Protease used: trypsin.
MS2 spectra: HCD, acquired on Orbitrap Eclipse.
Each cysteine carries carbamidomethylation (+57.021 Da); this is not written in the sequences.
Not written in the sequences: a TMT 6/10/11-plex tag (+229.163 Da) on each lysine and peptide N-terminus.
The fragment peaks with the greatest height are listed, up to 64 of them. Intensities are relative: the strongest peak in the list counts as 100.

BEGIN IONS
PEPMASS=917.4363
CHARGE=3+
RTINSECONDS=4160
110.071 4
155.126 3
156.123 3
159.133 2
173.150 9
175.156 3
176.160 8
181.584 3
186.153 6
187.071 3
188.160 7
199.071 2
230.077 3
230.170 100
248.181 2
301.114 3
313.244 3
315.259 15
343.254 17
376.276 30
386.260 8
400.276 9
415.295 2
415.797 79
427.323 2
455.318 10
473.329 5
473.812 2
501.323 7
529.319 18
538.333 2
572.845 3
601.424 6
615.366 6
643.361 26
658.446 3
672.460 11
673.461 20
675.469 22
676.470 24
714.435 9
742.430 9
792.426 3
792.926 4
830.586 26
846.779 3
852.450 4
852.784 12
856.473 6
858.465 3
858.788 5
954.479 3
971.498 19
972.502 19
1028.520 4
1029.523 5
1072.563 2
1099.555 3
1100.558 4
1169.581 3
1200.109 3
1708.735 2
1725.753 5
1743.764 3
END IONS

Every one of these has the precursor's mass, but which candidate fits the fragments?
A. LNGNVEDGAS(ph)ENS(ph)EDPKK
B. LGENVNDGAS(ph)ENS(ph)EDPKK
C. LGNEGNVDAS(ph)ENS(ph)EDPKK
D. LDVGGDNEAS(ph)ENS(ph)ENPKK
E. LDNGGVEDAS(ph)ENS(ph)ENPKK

B

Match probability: 98%
Fragment annotation:
ion	m/z
tag ion	230.17
y3++	415.80
y1	376.28
y3	830.59
b4	643.36
b7 iso1	972.50
b7	971.50
b3	529.32
b1	343.25
a1	315.26
internal PK	455.32
a5	714.44
b5	742.43
b2	400.28
a3	501.32
b6	856.47
a4	615.37
b8	1028.52
b9 iso1	1100.56
b9	1099.56
b7-NH3	954.48
internal ND	230.08
internal GEN	301.11
internal GE	187.07
internal PK-CO	427.32